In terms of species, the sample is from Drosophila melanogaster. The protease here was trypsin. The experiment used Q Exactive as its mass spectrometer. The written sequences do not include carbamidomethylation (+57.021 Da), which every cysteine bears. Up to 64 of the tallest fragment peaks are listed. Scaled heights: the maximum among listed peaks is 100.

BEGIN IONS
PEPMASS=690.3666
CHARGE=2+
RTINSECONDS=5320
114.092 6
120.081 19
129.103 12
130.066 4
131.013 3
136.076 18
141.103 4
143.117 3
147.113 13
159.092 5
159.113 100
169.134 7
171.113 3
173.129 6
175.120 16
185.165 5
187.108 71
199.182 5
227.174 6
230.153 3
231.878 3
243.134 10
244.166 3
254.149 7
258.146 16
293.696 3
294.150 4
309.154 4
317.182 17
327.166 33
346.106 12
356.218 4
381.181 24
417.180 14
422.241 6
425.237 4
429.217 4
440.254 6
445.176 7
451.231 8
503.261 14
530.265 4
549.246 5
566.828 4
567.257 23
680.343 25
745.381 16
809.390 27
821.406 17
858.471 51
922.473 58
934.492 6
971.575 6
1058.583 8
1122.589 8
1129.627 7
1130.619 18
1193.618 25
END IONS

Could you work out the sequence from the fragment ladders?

Given a precursor m/z of 690.3666 and a charge of 2+, the neutral mass equals 1378.719 Da.

Start at 19.018 (water plus a proton) and follow the y series from the C-terminus:
y1 147.113: +128.095 = K
y2 294.150: +147.037 = M(+15.99)
y3 381.181: +87.031 = S
y4 567.257: +186.076 = W
y5 680.343: +113.086 = L/I
y6 809.390: +129.047 = E
y7 922.473: +113.083 = L/I
y9 1122.589: +200.116 = a gap, perhaps L/I + S, or T + V
y10 1193.618: +71.029 = A
Gap from the last y ion to MH+: 186.11 = a gap, perhaps S + V

Stepping through the b ions from the N-terminus, beginning from a proton (1.007):
b2 187.108: +186.101 = a gap, perhaps S + V
b3 258.146: +71.038 = A

The steps fix [186.101]A[200.116]LELWSM[Oxidation]K, where a mass stands for residues that they leave open. I and L are not distinguished.

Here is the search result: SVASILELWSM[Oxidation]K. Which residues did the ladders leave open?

186.101 = SV (calculated 186.100)
200.116 = SI (calculated 200.116)
Total: 1378.717 Da calculated, 1378.719 Da from the precursor.

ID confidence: 0.99
Fragment ions: 129.10 is y1-H2O | 143.12 is internal VA-CO | 147.11 is y1 | 159.09 is immonium W | 159.11 is a2 | 171.11 is internal VA | 187.11 is b2 | 199.18 is internal IL-CO | 227.17 is internal IL | 230.15 is a3 | 243.13 is internal LE | 258.15 is b3 | 294.15 is y2 | 317.18 is y3-CH4SO | 327.17 is b4-H2O | 356.22 is internal ILE | 381.18 is y3 | 429.22 is internal ELW | 440.25 is b5-H2O | 503.26 is y4-CH4SO | 549.25 is y4-H2O | 567.26 is y4 | 680.34 is y5 | 809.39 is y6 | 858.47 is y7-CH4SO | 922.47 is y7 | 1122.59 is y9 | 1129.63 is y10-CH4SO | 1193.62 is y10